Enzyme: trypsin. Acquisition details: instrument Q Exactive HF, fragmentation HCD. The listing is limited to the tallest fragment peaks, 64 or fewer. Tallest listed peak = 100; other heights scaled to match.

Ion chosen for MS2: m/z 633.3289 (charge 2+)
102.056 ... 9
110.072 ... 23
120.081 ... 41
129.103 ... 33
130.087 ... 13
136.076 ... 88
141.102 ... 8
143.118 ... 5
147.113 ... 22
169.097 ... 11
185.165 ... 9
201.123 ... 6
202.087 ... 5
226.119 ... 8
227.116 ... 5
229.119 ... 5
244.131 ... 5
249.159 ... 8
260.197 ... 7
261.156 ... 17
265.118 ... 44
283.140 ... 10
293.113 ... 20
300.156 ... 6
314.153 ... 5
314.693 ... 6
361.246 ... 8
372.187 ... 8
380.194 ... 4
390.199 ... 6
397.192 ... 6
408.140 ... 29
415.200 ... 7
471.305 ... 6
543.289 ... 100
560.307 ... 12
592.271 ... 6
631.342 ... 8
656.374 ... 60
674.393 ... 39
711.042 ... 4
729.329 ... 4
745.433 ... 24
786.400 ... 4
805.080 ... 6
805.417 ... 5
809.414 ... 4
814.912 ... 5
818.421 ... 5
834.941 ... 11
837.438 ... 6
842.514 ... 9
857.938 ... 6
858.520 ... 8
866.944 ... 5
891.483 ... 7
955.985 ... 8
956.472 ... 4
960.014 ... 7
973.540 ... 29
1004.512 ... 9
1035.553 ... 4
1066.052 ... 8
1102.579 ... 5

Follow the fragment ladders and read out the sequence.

Converting the precursor at m/z 633.3289 (2+) to neutral mass gives 1264.643 Da.

With water plus a proton (19.018) as the starting point, the y ladder from the C-terminus reads:
y1 147.113: +128.095 = K
y2 260.197: +113.084 = L/I
y3 361.246: +101.049 = T
y(n) 674.393: +313.147 = a gap, not read here
y(n) 745.433: +71.040 = A
y(n) 858.520: +113.087 = L/I
y(n) 973.540: +115.020 = D
y(n) 1102.579: +129.039 = E
Remainder from the last y ion to MH+: 163.07 = Y

b series read N-terminus first; origin at a proton (1.007):
b2 293.113: +292.106 = tentatively E + Y, order unknown
b3 408.140: +115.027 = D

These singly charged ions give only part of the sequence: YEDLA<313.147>TLK. L stands for leucine or isoleucine, which have the same mass.

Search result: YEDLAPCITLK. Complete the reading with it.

313.147 = PCI (calculated 313.146)
Its calculated mass is 1264.637 Da, and the precursor gives 1264.643.

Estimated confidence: 0.99
Ions assigned: imm E = 102.056, y1-H2O = 129.103, y1-NH3 = 130.087, imm Y = 136.076, AP-CO internal = 141.102, y1 = 147.113, AP internal = 169.097, DL-CO internal = 201.123, DL internal = 229.119, y2 = 260.197, a2 = 265.118, b2 = 293.113, DLA internal = 300.156, PCI internal = 314.153, y3 = 361.246, b3 = 408.140, PCIT internal = 415.200, y5-NH3 = 560.307, y6-H2O = 656.374, y6 = 674.393, y7 = 745.433, y8 = 858.520, y9 = 973.540, y10 = 1102.579